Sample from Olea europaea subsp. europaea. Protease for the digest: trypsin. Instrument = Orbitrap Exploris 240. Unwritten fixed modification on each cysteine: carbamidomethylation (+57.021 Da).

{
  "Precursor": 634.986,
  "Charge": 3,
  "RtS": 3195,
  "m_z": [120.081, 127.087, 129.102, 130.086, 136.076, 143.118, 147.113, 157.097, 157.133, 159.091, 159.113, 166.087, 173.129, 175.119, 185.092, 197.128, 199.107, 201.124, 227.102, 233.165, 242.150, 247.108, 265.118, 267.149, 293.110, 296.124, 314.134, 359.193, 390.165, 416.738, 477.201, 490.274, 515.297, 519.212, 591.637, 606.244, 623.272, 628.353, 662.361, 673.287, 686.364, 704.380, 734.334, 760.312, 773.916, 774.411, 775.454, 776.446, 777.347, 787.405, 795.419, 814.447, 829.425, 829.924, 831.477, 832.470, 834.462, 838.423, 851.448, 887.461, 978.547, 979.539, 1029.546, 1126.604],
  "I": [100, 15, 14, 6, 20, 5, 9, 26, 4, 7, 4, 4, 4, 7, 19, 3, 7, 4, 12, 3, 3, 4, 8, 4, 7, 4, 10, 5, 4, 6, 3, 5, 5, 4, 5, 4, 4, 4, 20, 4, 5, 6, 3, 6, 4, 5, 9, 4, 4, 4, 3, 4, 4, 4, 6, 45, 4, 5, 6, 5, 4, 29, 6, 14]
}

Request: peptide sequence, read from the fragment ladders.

With a charge of 3+, the precursor at m/z 634.986 amounts to 1901.936 Da as a neutral molecule.

With water plus a proton (19.018) as the starting point, the y ladder from the C-terminus reads:
y1 147.113: +128.095 = K
y3 359.193: +212.080 = a gap, perhaps D + P
y4 515.297: +156.104 = R
y5 662.361: +147.064 = F
y6 775.454: +113.093 = L/I
y7 832.470: +57.016 = G
y8 979.539: +147.069 = F
y9 1126.604: +147.065 = F
Last y -> MH+ (whole peptide): 776.34 = unidentified residues

Take a proton (1.007) as the start and read the b series from the N-terminus:
b2 185.092: +184.085 = a gap, perhaps P + S
b3 314.134: +129.042 = E
b4 477.201: +163.067 = Y
b5 606.244: +129.043 = E
b6 777.347: +171.103 = K(+43.01)

These steps get as far as [184.085]EYEK(+43.01)FFGLFR[212.080]K, leaving the gaps open. Leu and Ile weigh the same, so both are written L.

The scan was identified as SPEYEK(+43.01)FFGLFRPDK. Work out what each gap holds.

The gap of 184.085 is SP, calculated 184.085.
The gap of 212.080 is PD, calculated 212.080.
Total: 1901.931 Da calculated, 1901.936 Da from the precursor.

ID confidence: 90%
Annotated peaks:
* 120.08 = imm F
* 832.47 = y7
* 979.54 = y8
* 157.10 = a2
* 662.36 = y5
* 136.08 = imm Y
* 185.09 = b2
* 1126.60 = y9
* 129.10 = y1-H2O
* 227.10 = int(PE)
* 314.13 = b3
* 147.11 = y1
* 775.45 = y6
* 199.11 = int(PE-CO)
* 760.31 = b6-NH3
* 130.09 = y1-NH3
* 416.74 = y7^2+
* 359.19 = y3
* 515.30 = y4
* 490.27 = y8^2+
* 390.17 = int(PEY)
* 606.24 = b5
* 814.45 = y7-H2O
* 777.35 = b6
* 519.21 = int(PEYE)
* 296.12 = b3-H2O
* 477.20 = b4
* 795.42 = y12^2+